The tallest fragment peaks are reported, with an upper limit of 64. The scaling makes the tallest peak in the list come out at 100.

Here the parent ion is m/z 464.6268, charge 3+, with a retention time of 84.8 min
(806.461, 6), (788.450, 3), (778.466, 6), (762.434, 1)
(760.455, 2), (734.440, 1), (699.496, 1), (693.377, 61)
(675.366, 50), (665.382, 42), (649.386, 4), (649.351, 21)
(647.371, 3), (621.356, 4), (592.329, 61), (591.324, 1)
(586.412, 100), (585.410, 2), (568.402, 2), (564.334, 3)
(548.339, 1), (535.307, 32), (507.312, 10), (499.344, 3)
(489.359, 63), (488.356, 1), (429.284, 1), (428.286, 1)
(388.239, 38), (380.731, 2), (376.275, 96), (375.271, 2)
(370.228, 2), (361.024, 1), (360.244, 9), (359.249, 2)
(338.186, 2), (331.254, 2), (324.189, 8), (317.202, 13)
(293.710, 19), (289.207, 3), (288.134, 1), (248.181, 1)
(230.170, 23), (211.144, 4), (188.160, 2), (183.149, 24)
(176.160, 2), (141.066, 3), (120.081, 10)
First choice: (+229.16)-SAFGTLPIK(+229.16)
How sure: firm, 99%
Formula: C60[13C]8H112N12[15N]2O16
Intensity explained: 91%
Species: Drosophila melanogaster
Neutral mass: 1390.859 Da
Order not shown by the fragments: none
Fragment ions:
y3: 586.412
y1: 376.275
y2: 489.359
b5: 693.377
b4: 592.329
b5-H2O: 675.366
a5: 665.382
b2: 388.239
b3: 535.307
int LP-CO: 183.149
intact tag: 230.170
y3++: 293.710
b1: 317.202
a3: 507.312
immonium F: 120.081
a2: 360.244
a6: 778.466
b6: 806.461
int LP: 211.144
a1: 289.207
a4: 564.334
b6-H2O: 788.450
y1-NH3: 359.249
b2-H2O: 370.228
y3-H2O: 568.402
y4: 699.496
y6++: 429.284

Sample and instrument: The sample is from Drosophila melanogaster. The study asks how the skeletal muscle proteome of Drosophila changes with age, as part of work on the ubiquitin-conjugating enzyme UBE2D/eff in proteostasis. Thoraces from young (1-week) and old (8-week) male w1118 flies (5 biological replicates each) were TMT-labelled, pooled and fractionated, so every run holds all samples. Sample details: run type: fraction series; strain: w1118; material: thorax (skeletal muscle), male; mixed conditions: age 1 week and 8 weeks; fraction: 10. Proteolysis was carried out with trypsin. Mass spectrometer: Orbitrap Fusion. Fragmentation method: HCD.